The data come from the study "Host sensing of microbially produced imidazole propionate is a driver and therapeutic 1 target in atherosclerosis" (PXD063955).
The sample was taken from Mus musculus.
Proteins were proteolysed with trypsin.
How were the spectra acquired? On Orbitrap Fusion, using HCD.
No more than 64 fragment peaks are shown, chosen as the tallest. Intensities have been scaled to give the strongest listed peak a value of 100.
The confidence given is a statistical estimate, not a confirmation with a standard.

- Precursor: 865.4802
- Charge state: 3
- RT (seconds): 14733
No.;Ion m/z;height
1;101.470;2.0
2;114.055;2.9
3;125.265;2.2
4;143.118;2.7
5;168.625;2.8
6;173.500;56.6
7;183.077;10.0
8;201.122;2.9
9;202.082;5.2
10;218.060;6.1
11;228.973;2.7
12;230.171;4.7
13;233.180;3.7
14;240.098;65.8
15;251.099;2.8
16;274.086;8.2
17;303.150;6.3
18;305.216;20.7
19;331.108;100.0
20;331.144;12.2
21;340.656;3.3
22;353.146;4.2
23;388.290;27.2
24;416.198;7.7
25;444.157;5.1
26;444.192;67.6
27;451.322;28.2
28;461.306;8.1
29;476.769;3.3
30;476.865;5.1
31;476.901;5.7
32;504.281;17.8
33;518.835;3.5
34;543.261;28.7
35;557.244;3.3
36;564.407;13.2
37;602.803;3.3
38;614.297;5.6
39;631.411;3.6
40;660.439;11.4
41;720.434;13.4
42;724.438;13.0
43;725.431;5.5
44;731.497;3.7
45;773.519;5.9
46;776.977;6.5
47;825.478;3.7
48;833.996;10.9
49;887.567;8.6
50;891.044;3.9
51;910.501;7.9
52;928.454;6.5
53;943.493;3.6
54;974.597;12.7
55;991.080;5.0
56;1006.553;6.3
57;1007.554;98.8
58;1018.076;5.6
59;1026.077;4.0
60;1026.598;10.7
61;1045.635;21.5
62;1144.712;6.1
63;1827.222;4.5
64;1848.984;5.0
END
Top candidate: (+42.01)-AC(+57.02)GLVASNLNLK(+304.21)PGEC(+57.02)LK(+304.21)
Estimated probability: 0.99
Modified residues: acetylation on the N-terminus, carbamidomethylation on C2, a TMTpro tag on K12, carbamidomethylation on C16 and a TMTpro tag on K18
Calculated monoisotopic mass: 2593.4217 Da
Error: -1.1 ppm
Explained intensity: 63%
Backbone bonds with an ion: 14 of 17
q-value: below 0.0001
Fragment ions: 451.322 (y1); 564.407 (y2); 724.438 (y3); 910.501 (y5); 1007.554 (y6); 504.281 (y6^2); 720.434 (y7^2); 776.977 (y8^2); 833.996 (y9^2); 991.080 (y12^2); 1026.598 (y13^2); 114.055 (b1); 274.086 (b2); 331.108 (b3); 444.192 (b4); 543.261 (b5); 614.297 (b6); 928.454 (b9); 825.478 (y9-17^2); 1018.076 (y13-17^2); 416.198 (a4); 202.082 (internal SN); 218.060 (internal C(+57.02)G); 331.144 (internal C(+57.02)GL); 444.157 (internal PGEC(+57.02)); 557.244 (internal PGEC(+57.02)L); 660.439 (internal NLK(+304.21)); 773.519 (internal LNLK(+304.21)); 305.216 (intact tag)